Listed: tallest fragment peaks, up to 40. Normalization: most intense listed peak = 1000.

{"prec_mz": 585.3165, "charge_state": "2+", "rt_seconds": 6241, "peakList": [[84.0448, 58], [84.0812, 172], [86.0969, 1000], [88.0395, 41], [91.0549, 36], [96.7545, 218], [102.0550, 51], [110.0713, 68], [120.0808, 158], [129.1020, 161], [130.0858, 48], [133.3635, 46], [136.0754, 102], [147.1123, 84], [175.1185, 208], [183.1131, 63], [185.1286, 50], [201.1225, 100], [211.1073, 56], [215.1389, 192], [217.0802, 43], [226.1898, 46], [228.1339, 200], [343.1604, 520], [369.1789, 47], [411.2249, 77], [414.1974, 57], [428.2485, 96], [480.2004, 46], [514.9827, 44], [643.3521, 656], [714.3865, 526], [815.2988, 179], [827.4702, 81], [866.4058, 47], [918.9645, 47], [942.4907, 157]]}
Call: LNDIAPVSANR (high, 99%)
Modifications: none; Chemical formula: C49H84N16O17; Theoretical neutral mass: 1168.6200 Da; Precursor error: -1.4 ppm; From protein: Prolyl 4-hydroxylase alpha subunit Fe(2+) 2OG dioxygenase domain-containing protein (TRIADDRAFT_57489, B3RZK5); Position in protein: 257-267; Neutral mass: 1168.618 Da; Residues whose order the peaks leave open: L1-N2, P6-N10
Peak labels:
  86.0969 imm L/I
  88.0395 imm D
  175.1185 y1
  185.1286 internal-IA
  211.1073 b2-NH3
  228.1339 b2
  343.1604 b3
  414.1974 internal-NDIA
  643.3521 y6
  714.3865 y7
  827.4702 y8
  942.4907 y9

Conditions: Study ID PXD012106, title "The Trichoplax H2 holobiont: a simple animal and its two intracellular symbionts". Species of origin: Trichoplax sp. H2. Conditions of this sample: material: whole animals. Peptides were produced with trypsin as the protease. The instrument was Q Exactive, and the fragmentation method was HCD.